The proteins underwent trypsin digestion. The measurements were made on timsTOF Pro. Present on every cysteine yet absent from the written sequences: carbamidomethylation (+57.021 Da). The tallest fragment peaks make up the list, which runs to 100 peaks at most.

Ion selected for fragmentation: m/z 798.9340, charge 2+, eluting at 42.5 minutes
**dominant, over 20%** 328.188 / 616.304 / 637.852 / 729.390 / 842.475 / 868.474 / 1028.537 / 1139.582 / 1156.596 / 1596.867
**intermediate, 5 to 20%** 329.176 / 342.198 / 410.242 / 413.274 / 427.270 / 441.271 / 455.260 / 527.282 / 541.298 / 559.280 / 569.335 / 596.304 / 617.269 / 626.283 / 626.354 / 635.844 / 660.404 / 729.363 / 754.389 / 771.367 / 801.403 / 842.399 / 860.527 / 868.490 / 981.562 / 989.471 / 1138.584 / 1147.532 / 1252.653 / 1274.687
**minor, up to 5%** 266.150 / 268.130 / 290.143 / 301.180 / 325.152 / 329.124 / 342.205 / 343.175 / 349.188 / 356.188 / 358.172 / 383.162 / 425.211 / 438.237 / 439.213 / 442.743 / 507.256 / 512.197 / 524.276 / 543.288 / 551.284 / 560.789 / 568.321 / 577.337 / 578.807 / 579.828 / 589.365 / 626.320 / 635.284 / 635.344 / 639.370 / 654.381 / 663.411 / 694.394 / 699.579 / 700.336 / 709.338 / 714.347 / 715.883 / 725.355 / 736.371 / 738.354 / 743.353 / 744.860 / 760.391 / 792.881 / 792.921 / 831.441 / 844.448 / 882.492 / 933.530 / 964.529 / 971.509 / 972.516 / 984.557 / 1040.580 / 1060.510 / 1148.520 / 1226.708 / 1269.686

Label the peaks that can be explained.
290.143 is y2 +DR | 559.280 is y5 +PAT | 616.304 is y6 +G | 729.390 is y7 +L | 842.475 is y8 +I | 971.509 is y9 +E | 1028.537 is y10 +G | 1156.596 is y11 +Q | 578.807 is y11++ | 1269.686 is y12 +I | 635.344 is y12++ | 328.188 is b3 +VDL | 441.271 is b4 +I | 569.335 is b5 +Q | 626.354 is b6 +G | 868.474 is b8 +EI | 981.562 is b9 +L | 356.188 is y7-H2O++ | 1138.584 is y11-H2O | 1139.582 is y11-NH3 | 1252.653 is y12-NH3 | 964.529 is b9-NH3 | 413.274 is a4 | 1596.867 is parent | 342.205 is DLI internal

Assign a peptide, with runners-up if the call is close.
VDLIQGEILGPATDR, 99%

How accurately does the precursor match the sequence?
The m/z should be 798.9332 in theory, so the error is +1.0 ppm.